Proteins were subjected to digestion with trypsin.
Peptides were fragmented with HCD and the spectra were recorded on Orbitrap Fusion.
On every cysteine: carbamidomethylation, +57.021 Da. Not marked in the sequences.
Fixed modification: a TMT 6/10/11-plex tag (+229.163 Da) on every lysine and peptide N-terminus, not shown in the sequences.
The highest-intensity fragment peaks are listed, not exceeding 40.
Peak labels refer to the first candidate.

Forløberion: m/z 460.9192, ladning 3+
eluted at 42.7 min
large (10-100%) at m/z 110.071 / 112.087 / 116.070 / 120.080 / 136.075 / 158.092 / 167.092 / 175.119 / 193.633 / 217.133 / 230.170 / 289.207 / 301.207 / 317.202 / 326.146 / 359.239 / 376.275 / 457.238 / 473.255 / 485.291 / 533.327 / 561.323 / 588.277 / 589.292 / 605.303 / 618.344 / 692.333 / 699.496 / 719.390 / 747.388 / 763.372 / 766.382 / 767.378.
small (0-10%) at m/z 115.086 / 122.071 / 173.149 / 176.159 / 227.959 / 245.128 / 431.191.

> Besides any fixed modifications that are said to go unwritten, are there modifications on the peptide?
Modifications to report: none.

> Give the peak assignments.
175.119 (y1 +R) | 359.239 (y3 +AL) | 589.292 (y5 +DD) | 301.207 (b1 +A) | 485.291 (b3 +PS) | 158.092 (y1-NH3) | 457.238 (y4-NH3) | 110.071 (H immonium) | 112.087 (R-NH3 immonium) | 230.170 (whole tag)

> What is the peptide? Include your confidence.
APSIGHDDALR
Certainty: confident, 99%
Also possible: n/a

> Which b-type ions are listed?
b1 and b3.

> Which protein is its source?
FACT complex subunit spt16 (dre4, Q8IRG6), residues 24 to 34.